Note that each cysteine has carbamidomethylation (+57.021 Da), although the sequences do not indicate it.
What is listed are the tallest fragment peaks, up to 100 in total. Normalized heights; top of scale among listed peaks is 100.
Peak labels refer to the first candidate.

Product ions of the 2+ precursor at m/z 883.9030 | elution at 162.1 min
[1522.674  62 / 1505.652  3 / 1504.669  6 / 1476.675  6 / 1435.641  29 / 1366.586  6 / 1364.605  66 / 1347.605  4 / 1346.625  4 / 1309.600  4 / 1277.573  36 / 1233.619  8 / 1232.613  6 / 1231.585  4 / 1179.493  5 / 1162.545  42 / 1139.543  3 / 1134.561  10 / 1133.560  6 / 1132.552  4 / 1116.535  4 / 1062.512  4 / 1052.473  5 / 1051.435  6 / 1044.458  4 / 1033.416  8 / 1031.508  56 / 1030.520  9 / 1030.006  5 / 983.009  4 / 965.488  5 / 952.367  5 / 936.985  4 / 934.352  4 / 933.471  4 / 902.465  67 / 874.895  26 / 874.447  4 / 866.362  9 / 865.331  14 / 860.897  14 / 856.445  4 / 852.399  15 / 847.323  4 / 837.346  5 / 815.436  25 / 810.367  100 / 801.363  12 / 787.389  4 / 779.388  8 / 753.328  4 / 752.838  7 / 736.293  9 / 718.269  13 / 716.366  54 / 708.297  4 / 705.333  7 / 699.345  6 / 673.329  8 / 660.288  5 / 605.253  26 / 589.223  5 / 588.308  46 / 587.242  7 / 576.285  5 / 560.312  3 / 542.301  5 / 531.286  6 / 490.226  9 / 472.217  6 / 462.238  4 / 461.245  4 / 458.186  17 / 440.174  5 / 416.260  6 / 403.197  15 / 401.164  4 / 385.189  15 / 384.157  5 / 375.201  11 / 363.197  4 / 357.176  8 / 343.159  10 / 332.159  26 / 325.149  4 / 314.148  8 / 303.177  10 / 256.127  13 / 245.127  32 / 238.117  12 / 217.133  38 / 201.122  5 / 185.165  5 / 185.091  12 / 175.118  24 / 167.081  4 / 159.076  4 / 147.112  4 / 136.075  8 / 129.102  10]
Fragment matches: int(SA) 159.076, int(PS-H2O) 167.081, y1 175.118, int(PS) 185.091, a2 217.133, int(PSA-H2O) 238.117, b2 245.127, int(PSA) 256.127, y2 303.177, b3-H2O 314.148, b3 332.159, int(PSAS) 343.159, int(S[Formyl]IQ) 357.176, a4 375.201, b4-H2O 385.189, b4 403.197, y3 416.260, int(PSASD) 458.186, b5-H2O 472.217, b5 490.226, y4 531.286, b6-H2O 587.242, y5 588.308, int(PSASDM) 589.223, b6 605.253, y6-NH3 699.345, a7 708.297, y6 716.366, b7 736.293, y14-H2O^2 752.838, y14-NH3^2 753.328, y15-H2O^2 801.363, y15^2 810.367, y7 815.436, a8 837.346, b8-H2O 847.323, b8 865.331, precursor-H2O^2 874.895, y8 902.465, b9-H2O 934.352, b9 952.367, y9 1031.508, b10-H2O 1033.416, b10 1051.435, y10 1162.545, b11 1179.493, y11 1277.573, y12 1364.605, y13 1435.641, y14-H2O 1504.669, y14-NH3 1505.652, y14 1522.674
Peptide candidates: {"FPSASDMESVQGS[Formyl]IQR": "strong"}
Elemental formula: C73H115N21O28S
Monoisotopic mass: 1765.7941 Da
Precursor error: -1.5 ppm
Explained intensity: 79%

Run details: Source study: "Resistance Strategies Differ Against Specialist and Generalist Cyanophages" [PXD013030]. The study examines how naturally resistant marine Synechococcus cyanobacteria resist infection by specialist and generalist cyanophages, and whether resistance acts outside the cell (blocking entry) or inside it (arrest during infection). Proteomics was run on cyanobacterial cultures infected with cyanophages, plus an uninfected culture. Recorded for this sample: organism: Synechococcus; treatment: cyanophage infection. The peptides come from proteins digested with trypsin. These are HCD spectra acquired on Q Exactive.